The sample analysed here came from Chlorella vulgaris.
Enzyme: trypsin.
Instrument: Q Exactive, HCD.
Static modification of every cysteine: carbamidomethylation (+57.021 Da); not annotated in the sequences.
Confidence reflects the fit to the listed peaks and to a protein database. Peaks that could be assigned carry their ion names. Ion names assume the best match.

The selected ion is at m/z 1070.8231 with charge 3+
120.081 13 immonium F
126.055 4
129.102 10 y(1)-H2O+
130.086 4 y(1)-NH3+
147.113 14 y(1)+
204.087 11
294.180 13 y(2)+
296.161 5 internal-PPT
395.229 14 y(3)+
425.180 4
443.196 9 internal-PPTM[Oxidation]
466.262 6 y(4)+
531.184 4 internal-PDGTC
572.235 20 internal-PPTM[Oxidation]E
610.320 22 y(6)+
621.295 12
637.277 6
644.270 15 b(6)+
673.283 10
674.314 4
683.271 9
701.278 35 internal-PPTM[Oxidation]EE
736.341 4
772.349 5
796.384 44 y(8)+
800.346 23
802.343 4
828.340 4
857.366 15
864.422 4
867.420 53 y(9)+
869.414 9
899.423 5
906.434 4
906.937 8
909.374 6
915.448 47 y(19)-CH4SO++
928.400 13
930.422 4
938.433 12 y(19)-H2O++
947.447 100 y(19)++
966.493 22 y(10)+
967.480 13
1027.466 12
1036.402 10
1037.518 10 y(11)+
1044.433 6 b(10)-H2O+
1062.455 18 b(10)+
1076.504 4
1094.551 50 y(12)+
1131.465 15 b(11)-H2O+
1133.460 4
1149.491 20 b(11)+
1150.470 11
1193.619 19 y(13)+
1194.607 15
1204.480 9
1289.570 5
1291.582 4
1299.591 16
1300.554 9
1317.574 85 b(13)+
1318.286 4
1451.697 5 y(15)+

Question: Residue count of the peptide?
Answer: The peptide has 32 residues.

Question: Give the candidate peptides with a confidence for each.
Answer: {"IPDGTCPSSFSPAPPTM[Oxidation]EEVGAVAGEGSATFK": "99%"}

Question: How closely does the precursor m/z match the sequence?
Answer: From the calculated m/z, 1070.8250, an error of -1.8 ppm follows.

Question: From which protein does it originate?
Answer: Blue (type 1) copper domain-containing protein (D9Q98_000205, A0A9D4TXT7), residues 97 to 128.

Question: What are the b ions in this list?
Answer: b6, b10, b11 and b13.

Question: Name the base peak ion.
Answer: m/z 947.447 is y(19)++: the last 19 residues (PPTMEEVGAVAGEGSATFK), charge 2+.